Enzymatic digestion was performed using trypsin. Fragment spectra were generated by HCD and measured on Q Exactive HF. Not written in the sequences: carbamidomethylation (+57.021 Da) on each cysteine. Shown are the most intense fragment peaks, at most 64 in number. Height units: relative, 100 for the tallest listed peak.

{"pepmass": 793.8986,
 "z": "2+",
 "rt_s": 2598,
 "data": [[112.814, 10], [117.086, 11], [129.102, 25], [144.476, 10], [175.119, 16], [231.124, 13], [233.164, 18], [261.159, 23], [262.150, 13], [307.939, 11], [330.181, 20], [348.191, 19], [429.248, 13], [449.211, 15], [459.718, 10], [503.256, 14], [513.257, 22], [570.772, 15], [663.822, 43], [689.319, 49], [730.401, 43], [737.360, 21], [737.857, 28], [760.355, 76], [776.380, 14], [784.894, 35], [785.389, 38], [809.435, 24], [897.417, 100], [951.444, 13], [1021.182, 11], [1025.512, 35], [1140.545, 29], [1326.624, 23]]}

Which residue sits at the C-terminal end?
The residue is arginine (R).

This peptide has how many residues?
Residue count: 14.

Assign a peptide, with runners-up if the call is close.
- IFSVDKHAGEEAQR - very strong, 99%

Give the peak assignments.
y1	175.119
a2	233.164
b2	261.159
b3-H2O	330.181
b3	348.191
b4-H2O	429.248
y8++	449.211
y4	503.256
y9++	513.257
y10++	570.772
y12++	663.822
y6	689.319
y13++	737.360
y13++ isotope	737.857
y7	760.355
precursor-H2O++	784.894
precursor-NH3++	785.389
b7-H2O	809.435
y8	897.417
y9	1025.512
y10	1140.545
y12	1326.624

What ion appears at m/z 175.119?
m/z 175.119 is labelled y1, which refers to the last residue (R), charge 1+.